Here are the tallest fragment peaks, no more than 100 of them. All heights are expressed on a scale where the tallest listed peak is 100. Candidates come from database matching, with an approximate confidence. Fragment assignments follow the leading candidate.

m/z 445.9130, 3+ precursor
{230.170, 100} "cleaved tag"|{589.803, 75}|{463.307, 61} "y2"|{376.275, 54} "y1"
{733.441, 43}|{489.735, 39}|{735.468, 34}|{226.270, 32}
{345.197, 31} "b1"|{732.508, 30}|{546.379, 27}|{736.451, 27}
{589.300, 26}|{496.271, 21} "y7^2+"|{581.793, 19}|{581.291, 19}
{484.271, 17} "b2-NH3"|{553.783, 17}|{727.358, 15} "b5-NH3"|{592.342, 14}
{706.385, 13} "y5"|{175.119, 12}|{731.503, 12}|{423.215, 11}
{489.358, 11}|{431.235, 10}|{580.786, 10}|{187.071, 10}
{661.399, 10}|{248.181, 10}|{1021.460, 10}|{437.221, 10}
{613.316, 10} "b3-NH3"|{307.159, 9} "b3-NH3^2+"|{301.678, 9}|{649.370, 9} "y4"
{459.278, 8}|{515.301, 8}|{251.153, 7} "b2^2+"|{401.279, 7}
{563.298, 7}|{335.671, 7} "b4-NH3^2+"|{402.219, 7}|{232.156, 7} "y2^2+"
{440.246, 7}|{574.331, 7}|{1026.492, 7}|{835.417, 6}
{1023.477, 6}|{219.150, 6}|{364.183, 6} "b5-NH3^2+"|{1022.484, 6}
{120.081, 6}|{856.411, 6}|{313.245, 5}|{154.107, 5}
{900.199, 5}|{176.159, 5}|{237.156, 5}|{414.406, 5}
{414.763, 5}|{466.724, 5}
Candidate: [+229.1629]-DREGGESK[+229.1629]
Match confidence: 99%
Theoretical neutral mass: 1334.7196 Da; Share of listed intensity explained: 36%; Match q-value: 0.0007; Taxon: Homo sapiens; Residues whose order the peaks leave open: G5-E6

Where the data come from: The analysed material came from Homo sapiens. Sample details: strain: SaOS-2; material: osteosarcoma cells; tmt mix: MST4 overexpression and empty vector control, three replicates each. Proteins were subjected to digestion with trypsin. Spectra from Orbitrap Fusion, fragmentation method HCD.